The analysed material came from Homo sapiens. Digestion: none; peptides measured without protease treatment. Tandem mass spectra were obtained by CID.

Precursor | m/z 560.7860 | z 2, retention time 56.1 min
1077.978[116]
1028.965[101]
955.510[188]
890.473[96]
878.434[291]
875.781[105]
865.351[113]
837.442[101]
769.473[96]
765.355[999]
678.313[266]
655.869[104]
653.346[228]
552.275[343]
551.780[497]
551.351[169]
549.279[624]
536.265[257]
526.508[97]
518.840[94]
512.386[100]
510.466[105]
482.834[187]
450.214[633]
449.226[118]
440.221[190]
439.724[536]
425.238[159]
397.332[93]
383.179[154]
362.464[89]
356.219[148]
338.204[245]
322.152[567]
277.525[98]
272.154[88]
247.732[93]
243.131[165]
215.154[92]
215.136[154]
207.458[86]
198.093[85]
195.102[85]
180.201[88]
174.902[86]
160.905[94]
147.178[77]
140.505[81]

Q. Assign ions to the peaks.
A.
765.355  y6
450.214  y3
549.279  y4
322.152  y2
439.724  y7^2
551.780  precursor-H2O^2
552.275  precursor-NH3^2
878.434  y7
678.313  y5
338.204  b3-H2O
653.346  b6-H2O
955.510  b8
243.131  b2
425.238  b4-H2O
215.136  a2
383.179  y6^2
356.219  b3

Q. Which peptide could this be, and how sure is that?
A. EIISEVQRM[Oxidation] - 99%

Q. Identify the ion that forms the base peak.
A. At m/z 765.355: y6, corresponding to the last 6 residues (SEVQRM), charge 1+.